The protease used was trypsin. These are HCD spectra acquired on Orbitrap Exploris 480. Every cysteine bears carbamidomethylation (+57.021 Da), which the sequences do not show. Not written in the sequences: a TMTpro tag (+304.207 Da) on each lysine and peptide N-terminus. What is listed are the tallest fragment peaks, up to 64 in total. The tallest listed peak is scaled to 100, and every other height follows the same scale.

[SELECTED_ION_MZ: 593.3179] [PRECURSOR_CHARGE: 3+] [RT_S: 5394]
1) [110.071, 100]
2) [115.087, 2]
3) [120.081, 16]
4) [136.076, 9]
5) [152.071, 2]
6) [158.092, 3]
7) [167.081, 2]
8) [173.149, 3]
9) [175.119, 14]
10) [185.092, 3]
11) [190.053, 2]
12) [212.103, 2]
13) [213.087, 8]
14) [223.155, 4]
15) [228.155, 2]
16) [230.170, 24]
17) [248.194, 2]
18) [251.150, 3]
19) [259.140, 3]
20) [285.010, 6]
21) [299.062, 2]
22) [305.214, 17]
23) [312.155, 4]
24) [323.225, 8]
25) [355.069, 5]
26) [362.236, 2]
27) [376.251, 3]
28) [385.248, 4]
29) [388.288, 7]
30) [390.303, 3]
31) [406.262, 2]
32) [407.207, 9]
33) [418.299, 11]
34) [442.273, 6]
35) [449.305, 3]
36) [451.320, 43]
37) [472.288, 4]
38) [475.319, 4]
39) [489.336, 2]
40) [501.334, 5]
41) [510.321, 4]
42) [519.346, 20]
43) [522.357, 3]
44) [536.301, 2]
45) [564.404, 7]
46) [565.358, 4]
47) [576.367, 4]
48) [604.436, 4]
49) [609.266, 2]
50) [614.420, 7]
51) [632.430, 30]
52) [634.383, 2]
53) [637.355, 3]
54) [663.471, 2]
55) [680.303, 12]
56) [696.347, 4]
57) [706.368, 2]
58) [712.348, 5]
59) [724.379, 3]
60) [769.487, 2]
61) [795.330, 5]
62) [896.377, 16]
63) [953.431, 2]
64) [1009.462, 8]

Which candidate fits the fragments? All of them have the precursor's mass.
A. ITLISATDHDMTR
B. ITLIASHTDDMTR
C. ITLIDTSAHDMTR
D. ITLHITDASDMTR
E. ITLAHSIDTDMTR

(D)
b and y ions that find a matching peak: 5 for A, 5 for B, 5 for C, 12 for D and 5 for E.

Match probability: 99%
Peaks accounted for:
imm(H)	110.071
y1-NH3	158.092
y1	175.119
LH-CO internal	223.155
LH internal	251.150
y2-NH3	259.140
whole tag	305.214
b4 2+	385.248
a1	390.303
y3	407.207
b1	418.299
b2-H2O	501.334
b2	519.346
a3	604.436
y5	609.266
b3-H2O	614.420
b3	632.430
y6	680.303
b4	769.487
y7	795.330
y8	896.377
y9	1009.462